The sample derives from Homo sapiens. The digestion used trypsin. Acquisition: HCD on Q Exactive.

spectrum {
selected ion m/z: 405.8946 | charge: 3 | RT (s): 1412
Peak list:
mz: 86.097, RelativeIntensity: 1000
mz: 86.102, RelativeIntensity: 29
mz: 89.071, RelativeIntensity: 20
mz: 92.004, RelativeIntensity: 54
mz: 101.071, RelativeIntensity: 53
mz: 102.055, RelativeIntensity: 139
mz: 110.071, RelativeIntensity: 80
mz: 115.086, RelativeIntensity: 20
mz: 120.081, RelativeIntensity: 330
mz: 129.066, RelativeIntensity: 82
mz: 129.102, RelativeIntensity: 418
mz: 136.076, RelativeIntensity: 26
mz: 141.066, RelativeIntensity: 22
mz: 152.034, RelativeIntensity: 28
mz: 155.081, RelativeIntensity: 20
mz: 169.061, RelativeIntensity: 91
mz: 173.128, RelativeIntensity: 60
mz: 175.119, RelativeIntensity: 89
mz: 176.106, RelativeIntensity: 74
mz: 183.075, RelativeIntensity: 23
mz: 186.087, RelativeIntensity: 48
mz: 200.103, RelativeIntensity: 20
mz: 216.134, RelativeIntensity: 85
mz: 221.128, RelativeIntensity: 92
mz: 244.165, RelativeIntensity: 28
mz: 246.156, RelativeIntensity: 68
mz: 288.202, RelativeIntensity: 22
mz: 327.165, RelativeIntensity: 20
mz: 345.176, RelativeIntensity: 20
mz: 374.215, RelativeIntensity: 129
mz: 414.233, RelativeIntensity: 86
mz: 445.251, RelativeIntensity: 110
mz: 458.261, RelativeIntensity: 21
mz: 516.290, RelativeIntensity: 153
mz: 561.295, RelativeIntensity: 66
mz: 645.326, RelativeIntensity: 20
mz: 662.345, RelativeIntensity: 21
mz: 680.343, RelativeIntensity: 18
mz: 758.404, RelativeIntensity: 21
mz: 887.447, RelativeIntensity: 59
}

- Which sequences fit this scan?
  LSKELQ[+0.9840]AAQAR
Certainty: 99%
Other possibilities: -

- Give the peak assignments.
  immonium L/I = 86.097; immonium Q = 101.071; immonium E = 102.055; a2+ = 173.128; y1+ = 175.119; AQ internal = 200.103; SK internal = 216.134; y2+ = 246.156; SKE-H2O internal = 327.165; SKE internal = 345.176; y3+ = 374.215; y4+ = 445.251; b4+ = 458.261; y5+ = 516.290; y6+ = 645.326; y7+ = 758.404; y8+ = 887.447